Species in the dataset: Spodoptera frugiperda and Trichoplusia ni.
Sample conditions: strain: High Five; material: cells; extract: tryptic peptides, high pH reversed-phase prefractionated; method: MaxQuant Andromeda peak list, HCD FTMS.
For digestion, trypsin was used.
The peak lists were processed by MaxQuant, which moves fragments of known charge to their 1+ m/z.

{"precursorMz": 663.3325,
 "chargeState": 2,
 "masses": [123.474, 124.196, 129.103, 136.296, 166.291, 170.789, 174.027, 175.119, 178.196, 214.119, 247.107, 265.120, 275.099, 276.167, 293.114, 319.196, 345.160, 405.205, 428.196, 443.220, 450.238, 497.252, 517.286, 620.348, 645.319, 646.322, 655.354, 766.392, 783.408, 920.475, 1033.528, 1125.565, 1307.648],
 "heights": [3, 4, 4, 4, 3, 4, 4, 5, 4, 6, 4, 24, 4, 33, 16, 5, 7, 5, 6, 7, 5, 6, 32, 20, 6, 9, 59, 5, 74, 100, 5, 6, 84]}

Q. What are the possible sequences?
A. EYLHQHLETR, probability 0.99

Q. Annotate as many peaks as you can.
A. y1 175.119, y2 276.167, y3 405.205, y5 655.354, y6 783.408, y7 920.475, y8++ 517.286, b2 293.114, y6-NH3 766.392, b2-H2O 275.099, a2 265.120

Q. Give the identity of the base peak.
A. You are looking at y7 at m/z 920.475, which corresponds to the last 7 residues (HQHLETR), charge 1+.

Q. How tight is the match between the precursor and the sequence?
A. Referenced to the computed m/z of 663.3335, the error is -1.5 ppm.

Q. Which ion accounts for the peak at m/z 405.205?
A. Identity of m/z 405.205: y3 - the last 3 residues (ETR), charge 1+.